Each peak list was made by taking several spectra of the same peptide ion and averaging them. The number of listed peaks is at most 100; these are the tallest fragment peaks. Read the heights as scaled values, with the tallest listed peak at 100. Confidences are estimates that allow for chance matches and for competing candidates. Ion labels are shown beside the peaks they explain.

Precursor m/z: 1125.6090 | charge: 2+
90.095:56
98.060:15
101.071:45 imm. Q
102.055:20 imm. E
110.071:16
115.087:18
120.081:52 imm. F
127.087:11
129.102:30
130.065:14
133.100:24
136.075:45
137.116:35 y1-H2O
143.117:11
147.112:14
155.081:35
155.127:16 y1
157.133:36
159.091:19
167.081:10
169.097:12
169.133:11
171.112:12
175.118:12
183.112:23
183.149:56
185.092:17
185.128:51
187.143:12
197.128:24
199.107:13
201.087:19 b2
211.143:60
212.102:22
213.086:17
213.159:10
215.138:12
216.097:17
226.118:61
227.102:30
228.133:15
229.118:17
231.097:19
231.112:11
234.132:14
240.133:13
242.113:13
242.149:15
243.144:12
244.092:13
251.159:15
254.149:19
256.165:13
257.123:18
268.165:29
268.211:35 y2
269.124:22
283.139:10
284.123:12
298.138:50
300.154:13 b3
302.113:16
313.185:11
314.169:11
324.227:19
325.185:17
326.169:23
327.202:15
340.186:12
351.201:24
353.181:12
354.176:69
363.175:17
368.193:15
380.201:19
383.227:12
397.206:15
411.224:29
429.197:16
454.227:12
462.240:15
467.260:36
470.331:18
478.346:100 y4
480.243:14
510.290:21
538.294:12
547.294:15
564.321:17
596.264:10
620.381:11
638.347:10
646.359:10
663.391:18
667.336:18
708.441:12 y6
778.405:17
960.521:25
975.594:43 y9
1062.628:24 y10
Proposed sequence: AEVTEAGAQFAISPGLTEPLLK(+8) [0.90]
Species: Escherichia coli

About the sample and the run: Biological source: Escherichia coli. Fragmentation | HCD.